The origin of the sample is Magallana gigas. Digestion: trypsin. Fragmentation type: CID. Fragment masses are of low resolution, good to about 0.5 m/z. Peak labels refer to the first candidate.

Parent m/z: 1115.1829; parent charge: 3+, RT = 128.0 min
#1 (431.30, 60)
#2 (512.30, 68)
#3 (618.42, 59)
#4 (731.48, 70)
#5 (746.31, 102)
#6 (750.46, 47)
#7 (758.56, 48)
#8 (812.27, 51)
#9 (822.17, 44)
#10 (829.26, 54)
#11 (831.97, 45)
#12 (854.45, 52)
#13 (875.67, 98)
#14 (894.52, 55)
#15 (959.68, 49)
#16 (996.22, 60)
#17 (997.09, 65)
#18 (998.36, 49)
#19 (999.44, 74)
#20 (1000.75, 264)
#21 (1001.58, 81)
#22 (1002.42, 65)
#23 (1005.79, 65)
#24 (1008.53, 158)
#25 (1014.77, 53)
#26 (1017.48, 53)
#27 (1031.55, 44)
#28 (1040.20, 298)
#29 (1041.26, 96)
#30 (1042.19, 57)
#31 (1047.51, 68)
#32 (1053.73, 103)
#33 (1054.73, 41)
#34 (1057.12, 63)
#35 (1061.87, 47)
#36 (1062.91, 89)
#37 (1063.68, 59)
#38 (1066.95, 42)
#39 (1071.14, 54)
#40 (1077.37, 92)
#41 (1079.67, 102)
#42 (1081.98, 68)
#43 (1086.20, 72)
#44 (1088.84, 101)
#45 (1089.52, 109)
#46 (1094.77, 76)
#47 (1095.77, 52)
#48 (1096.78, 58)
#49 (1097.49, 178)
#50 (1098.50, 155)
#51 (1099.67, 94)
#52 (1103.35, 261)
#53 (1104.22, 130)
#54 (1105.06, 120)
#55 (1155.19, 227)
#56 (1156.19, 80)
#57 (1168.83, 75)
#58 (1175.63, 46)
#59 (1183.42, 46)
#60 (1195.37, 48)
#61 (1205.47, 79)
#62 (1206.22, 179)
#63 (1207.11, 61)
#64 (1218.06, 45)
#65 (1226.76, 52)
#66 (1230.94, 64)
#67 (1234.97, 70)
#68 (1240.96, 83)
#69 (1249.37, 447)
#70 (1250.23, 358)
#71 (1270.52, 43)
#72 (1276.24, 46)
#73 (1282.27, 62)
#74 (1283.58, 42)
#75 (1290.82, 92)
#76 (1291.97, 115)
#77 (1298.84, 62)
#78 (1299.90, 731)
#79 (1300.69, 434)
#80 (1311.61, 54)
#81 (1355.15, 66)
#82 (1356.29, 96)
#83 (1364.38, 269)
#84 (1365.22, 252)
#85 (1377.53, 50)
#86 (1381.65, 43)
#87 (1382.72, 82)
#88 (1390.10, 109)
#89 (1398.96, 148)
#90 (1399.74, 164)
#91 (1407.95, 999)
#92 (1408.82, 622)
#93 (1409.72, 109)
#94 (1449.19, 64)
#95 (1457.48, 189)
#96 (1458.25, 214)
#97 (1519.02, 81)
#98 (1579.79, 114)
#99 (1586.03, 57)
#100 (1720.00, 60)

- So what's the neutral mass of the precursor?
  Applying (m/z − 1.00728) × 3 yields 3342.527 Da.

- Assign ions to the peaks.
  431.30 = b4 | 512.30 = b5-H2O | 618.42 = y5 | 731.48 = y6 | 746.31 = b7 | 829.26 = b8-H2O | 875.67 = y14 2+ | 894.52 = y7 | 1008.53 = y8 | 1017.48 = b10-H2O | 1040.20 = y17 2+ | 1155.19 = y19 2+ | 1205.47 = y20 2+ | 1249.37 = y21 2+ | 1290.82 = y22-H2O 2+ | 1299.90 = y22 2+ | 1364.38 = y23 2+ | 1407.95 = y24 2+ | 1457.48 = y25 2+

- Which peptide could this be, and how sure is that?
    VSDEVSETSTTESNQSFQHELNYLSNELR, 99%

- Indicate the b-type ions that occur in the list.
  b4 and b7.